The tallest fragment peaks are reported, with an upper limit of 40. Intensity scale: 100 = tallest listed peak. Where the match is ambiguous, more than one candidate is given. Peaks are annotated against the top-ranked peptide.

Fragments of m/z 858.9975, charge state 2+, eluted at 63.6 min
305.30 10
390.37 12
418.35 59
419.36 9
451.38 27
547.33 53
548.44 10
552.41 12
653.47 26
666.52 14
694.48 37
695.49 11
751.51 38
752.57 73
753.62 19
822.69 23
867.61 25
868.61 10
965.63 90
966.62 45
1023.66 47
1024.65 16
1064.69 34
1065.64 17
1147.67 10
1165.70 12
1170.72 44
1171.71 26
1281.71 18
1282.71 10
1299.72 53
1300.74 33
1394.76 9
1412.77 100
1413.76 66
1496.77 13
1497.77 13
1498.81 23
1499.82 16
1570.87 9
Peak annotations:
* 451.38 = y1 +K(+304.21)
* 552.41 = y2 +T
* 653.47 = y3 +T
* 752.57 = y4 +V
* 867.61 = y5 +D
* 966.62 = y6 +V
* 1023.66 = y7 +G
* 1170.72 = y8 +F
* 1299.72 = y9 +E
* 418.35 = b1 +(+304.21)-I
* 547.33 = b2 +E
* 694.48 = b3 +F
* 751.51 = b4 +G
* 965.63 = b6 +VD
* 1064.69 = b7 +V
* 1165.70 = b8 +T
* 1281.71 = y9-H2O
* 1147.67 = b8-H2O
* 390.37 = a1
* 666.52 = a3
* 419.36 = b1 iso1
* 548.44 = b2 iso1
* 695.49 = b3 iso1
* 753.62 = y4 iso1
* 868.61 = y5 iso1
* 1024.65 = y7 iso1
* 1065.64 = b7 iso1
* 1171.71 = y8 iso1
* 1300.74 = y9 iso1
Peptide call: (+304.21)-IEFGVDVTTK(+304.21)
Confidence: confident, 99%
Alternatives: none in contention
Chemical formula: C64[13C]14H129N17[15N]2O23 | Precursor mass error: -6.7 ppm | Matched intensity: 75% | Cleavages seen: 9 of 9 | Precursor neutral mass: 1715.980 Da | Order not fixed by the main ion series: none

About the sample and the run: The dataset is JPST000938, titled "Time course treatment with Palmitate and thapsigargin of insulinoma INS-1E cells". The analysed material came from Rattus rattus. Proteolysis: trypsin. Spectra from LTQ Orbitrap Velos, fragmentation method CID. Low-resolution MS/MS; allow 0.5 m/z on fragment masses.